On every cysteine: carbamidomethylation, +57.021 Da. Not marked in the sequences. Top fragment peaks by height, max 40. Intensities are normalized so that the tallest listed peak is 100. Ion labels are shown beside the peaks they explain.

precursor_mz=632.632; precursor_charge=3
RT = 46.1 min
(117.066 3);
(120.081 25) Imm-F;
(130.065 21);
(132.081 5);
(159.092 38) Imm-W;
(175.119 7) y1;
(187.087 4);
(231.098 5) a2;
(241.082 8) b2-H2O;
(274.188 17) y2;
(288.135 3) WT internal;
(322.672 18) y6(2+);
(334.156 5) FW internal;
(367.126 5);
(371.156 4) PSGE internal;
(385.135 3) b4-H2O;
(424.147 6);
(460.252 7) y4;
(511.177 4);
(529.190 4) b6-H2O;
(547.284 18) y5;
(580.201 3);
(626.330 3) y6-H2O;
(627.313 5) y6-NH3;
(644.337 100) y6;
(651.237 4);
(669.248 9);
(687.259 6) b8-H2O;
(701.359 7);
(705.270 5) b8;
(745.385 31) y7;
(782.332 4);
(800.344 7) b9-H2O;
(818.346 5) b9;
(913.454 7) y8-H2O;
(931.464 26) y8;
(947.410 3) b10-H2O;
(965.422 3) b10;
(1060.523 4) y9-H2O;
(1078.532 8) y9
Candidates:
* EEGSGSSALFWTPSGEVR, 99%
Modifications: none
Explained intensity: 83%
Backbone bonds with an ion: 9 of 17
Organism: Homo sapiens
Precursor neutral mass: 1894.874 Da
Order not shown by the fragments: E1-A8, G15-E16

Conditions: The origin of the sample is Homo sapiens. Protein digestion was performed with trypsin. Tandem mass spectra were obtained by HCD.